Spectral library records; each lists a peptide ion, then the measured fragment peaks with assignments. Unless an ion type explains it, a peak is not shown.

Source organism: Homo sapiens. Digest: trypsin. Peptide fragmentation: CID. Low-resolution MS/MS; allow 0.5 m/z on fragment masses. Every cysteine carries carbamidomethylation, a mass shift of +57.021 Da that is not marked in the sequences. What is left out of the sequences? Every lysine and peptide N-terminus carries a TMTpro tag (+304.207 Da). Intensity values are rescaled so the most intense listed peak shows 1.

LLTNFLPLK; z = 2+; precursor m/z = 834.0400
    418.3 <0.262> [b1]
    451.3 <0.352> [y1]
    531.3 <0.170> [b2]
    564.4 <0.251> [y2]
    625.4 <0.118> [y8++]
    632.4 <0.150> [b3]
    661.5 <1.000> [y3]
    757.5 <0.126> [y4-NH3]
    774.6 <0.213> [y4]
    824.9 <0.362> [precursor-H2O++]
    893.6 <0.307> [b5]
    1006.6 <0.603> [b6]
    1035.7 <0.176> [y6]
    1136.7 <0.172> [y7]
    1216.8 <0.141> [b8]
Posterior probability: 0.99

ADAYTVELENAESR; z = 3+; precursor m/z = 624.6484
    262.2 <0.380> [y2]
    391.2 <0.328> [y3]
    462.2 <0.229> [y4]
    463.3 <0.474> [a2]
    474.2 <0.124> [y8++]
    527.8 <1.000> [b7++]
    562.4 <0.092> [b3]
    576.3 <0.627> [y5]
    577.2 <0.206> [y5 isotope]
    584.3 <0.594> [b8++]
    648.8 <0.226> [b9++]
    688.3 <0.151> [y6-NH3]
    705.4 <0.850> [y6]
    706.4 <0.328> [y6 isotope]
    725.4 <0.272> [b4]
    741.4 <0.510> [b11++]
    801.4 <0.131> [y7-NH3]
    805.9 <0.166> [b12++]
    808.4 <0.214> [b5-H2O]
    809.4 <0.118> [b5-H2O isotope]
    818.4 <0.402> [y7]
    819.5 <0.247> [y7 isotope]
    826.5 <0.265> [b5]
    827.4 <0.123> [b5 isotope]
    925.5 <0.225> [b6]
    926.5 <0.130> [b6 isotope]
    930.4 <0.142> [y8-NH3]
    947.5 <0.362> [y8]
    948.5 <0.235> [y8 isotope]
    1054.5 <0.200> [b7]
    1055.6 <0.152> [b7 isotope]
Posterior probability: 0.99

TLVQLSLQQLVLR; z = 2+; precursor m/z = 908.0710
    406.2 <0.418> [b1]
    491.3 <0.146> [a2]
    501.3 <0.114> [b2-H2O]
    519.3 <0.365> [b2]
    618.4 <0.733> [b3]
    628.4 <0.146> [y5]
    718.5 <0.255> [a4]
    746.5 <0.391> [b4]
    747.5 <0.162> [b4 isotope]
    756.3 <0.172> [y6]
    831.5 <0.109> [a5]
    841.5 <0.182> [b5-H2O]
    859.5 <0.518> [b5]
    869.5 <0.237> [y7]
    870.4 <0.109> [y7 isotope]
    899.0 <0.642> [precursor-H2O++]
    956.6 <0.584> [y8]
    957.6 <0.153> [y8 isotope]
    1069.7 <0.637> [y9]
    1070.6 <0.170> [y9 isotope]
    1180.7 <0.145> [y10-NH3]
    1187.8 <0.208> [b8]
    1197.7 <1.000> [y10]
    1198.8 <0.394> [y10 isotope]
    1296.8 <0.632> [y11]
    1315.8 <0.141> [b9]
    1409.9 <0.755> [y12]
    1410.9 <0.333> [y12 isotope]
    1428.9 <0.153> [b10]
    1527.8 <0.215> [b11]
    1641.0 <0.130> [b12]
Posterior probability: 0.99